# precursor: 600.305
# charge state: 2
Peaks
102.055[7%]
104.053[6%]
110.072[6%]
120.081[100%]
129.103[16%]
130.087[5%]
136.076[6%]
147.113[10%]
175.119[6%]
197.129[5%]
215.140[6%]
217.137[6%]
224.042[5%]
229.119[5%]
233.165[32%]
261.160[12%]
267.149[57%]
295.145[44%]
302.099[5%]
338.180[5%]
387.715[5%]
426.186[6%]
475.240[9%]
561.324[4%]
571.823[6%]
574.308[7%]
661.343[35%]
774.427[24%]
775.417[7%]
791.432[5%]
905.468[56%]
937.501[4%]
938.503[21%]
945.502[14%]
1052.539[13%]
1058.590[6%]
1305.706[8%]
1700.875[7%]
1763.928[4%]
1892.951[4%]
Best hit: FFMLSVHYR
Match probability: 99%
Molecular formula: C58H82N14O12S | Matched intensity: 65% | Backbone bonds with an ion: 8 of 8 | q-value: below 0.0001 | Taxon: Bacillus subtilis | Residues whose order the peaks leave open: none
Fragment assignments: 104.053 imm. M; 110.072 imm. H; 120.081 imm. F; 136.076 imm. Y; 175.119 y1; 267.149 a2; 295.145 b2; 338.180 y2; 387.715 y6++; 426.186 b3; 475.240 y3; 574.308 y4; 661.343 y5; 774.427 y6; 905.468 y7; 1052.539 y8

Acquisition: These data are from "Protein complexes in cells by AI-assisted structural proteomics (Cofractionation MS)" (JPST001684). Species sampled: Bacillus subtilis subsp. subtilis str. 168. Digested with trypsin. The experiment used Q Exactive as its mass spectrometer.